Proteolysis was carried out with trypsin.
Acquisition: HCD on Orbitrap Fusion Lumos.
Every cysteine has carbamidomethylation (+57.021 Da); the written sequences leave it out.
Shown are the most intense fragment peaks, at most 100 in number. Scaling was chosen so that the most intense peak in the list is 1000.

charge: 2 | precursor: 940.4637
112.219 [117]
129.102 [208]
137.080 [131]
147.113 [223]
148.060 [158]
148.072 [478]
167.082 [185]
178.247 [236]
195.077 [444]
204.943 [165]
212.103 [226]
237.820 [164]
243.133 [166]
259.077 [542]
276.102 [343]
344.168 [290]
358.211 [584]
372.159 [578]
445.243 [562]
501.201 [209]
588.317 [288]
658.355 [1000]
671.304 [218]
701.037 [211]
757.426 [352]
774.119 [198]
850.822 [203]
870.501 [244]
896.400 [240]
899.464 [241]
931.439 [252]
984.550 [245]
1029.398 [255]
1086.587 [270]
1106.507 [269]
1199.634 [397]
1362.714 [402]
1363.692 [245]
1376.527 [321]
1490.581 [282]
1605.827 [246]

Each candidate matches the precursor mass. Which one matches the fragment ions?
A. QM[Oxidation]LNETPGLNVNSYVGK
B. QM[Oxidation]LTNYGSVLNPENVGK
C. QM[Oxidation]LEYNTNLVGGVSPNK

C
Matched fragment ions of the b and y series: 2 for A, 2 for B and 10 for C.

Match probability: 99%
Assigned peaks: y1 at 147.113, y3 at 358.211, y4 at 445.243, y7 at 658.355, y8 at 757.426, y9 at 870.501, y10 at 984.550, y12 at 1199.634, y13 at 1362.714, b2 at 276.102, y1-H2O at 129.102, b2-CH4SO at 212.103, b2-NH3 at 259.077, b3-NH3 at 372.159, b4-NH3 at 501.201, int(LE) at 243.133